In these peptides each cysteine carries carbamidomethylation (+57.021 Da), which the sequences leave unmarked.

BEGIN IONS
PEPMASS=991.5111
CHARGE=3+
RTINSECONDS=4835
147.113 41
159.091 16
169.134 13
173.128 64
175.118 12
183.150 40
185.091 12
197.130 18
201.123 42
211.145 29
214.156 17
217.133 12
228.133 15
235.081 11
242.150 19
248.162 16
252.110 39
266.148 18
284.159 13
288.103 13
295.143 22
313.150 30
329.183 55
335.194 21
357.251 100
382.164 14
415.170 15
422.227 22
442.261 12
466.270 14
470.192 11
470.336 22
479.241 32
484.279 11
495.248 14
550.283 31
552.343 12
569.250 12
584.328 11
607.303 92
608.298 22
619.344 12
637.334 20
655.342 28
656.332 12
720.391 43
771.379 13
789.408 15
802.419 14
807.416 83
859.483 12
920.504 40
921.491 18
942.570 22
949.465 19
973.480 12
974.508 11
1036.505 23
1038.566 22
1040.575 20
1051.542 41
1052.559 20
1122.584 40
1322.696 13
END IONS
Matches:
1. AAPSQSIFFSPVSISMSLAMLSLGAGSSTK [99%]
PTMs: none; Elemental formula: C131H214N32O42S2; Calculated mass: 2971.5035 Da; Mass error: +2.7 ppm; Explained intensity: 50%; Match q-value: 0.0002; Protein: Plasma serine protease inhibitor (SERPINA5, P05154); Position in protein: 59-88; Observed mass: 2971.511 Da; Residues the ladder does not order: A1-I7, P11-M16, S17-L18
Peak annotations:
607.303	y7
807.416	y9
329.183	int. QSI
720.391	y8
147.113	y1
1051.542	y11
1122.584	y12
920.504	y10
479.241	y5
550.283	y6
313.150	int. PSQ
655.342	b7
1036.505	b10
422.227	y4
295.143	int. PSQ-H2O
335.194	y3
637.334	b7-H2O
242.150	int. LGA
949.465	b9
266.148	int. SPV-H2O
248.162	y2
789.408	y9-H2O
802.419	b8
284.159	int. SPV
1322.696	y14
484.279	int. PVSIS

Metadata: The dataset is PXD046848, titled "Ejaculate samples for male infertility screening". Sample organism: Homo sapiens. The study compares the proteome of whole ejaculate with the proteomes of seminal plasma and spermatozoa separated from the same ejaculate. The aim is to judge whether ejaculate can serve as a simple specimen for protein markers of male fertility. Semen came from three healthy normozoospermic fertile donors; each fraction was measured by label-free shotgun proteomics with technical replicate injections. Recorded for this sample: material: seminal plasma; clinical group: healthy normozoospermic fertile. The digesting enzyme was trypsin. The peptides were measured on Q Exactive HF.